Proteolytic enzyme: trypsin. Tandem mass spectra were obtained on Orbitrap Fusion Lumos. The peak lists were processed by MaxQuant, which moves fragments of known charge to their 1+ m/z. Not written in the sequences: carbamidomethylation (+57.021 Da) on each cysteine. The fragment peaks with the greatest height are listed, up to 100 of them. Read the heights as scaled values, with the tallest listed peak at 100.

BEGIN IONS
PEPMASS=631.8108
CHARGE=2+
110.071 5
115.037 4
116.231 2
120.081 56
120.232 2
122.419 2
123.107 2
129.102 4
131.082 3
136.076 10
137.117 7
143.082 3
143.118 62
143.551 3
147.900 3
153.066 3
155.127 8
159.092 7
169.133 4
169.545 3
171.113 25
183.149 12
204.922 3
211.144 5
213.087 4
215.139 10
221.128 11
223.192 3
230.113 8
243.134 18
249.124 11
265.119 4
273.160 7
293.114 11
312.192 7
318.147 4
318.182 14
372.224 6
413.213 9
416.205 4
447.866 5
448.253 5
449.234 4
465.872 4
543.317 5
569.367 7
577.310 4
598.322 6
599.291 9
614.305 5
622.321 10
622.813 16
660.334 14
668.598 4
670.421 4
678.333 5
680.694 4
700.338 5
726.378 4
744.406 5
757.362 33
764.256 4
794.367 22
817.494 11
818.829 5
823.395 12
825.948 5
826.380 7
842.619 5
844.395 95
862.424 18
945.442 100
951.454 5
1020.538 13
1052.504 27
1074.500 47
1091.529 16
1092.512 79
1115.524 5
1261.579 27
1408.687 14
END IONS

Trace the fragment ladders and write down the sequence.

The 2+ precursor at m/z 631.8108 corresponds to a neutral mass of 1261.607 Da.

y ladder from the C-terminus, baseline water + proton = 19.018:
y1 155.127: +136.109 = K(+8.01)
y3 413.213: +258.086 = perhaps E + E
y4 599.291: +186.078 = W
y5 700.338: +101.047 = T
y6 757.362: +57.024 = G
y7 844.395: +87.033 = S
y8 945.442: +101.047 = T
y9 1092.512: +147.070 = F
Mass difference, last y ion to MH+: 170.10 = a gap consistent with A + V, or G + L/I

b ladder, starting at 1.007 for a proton, read from the N-terminus:
b2 171.113: +170.106 = a gap consistent with A + V, or G + L/I
b3 318.182: +147.069 = F

From these steps alone: <170.106>FTSGTW<258.086>K[Label:13C(6)15N(2)].

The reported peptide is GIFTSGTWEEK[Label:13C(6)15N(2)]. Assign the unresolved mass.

Gap 170.106 -> GI (170.106)
Gap 258.086 -> EE (258.085)
Its calculated mass is 1261.607 Da, and the precursor gives 1261.607.

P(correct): 0.99
Interpreted peaks:
* 155.127 = y1
* 413.213 = y3
* 599.291 = y4
* 700.338 = y5
* 757.362 = y6
* 844.395 = y7
* 945.442 = y8
* 1092.512 = y9
* 171.113 = b2
* 318.182 = b3
* 137.117 = y1-H2O
* 826.380 = y7-H2O
* 1074.500 = y9-H2O
* 143.118 = a2
* 221.128 = FT-CO internal
* 249.124 = FT internal
* 120.081 = imm(F)
* 159.092 = imm(W)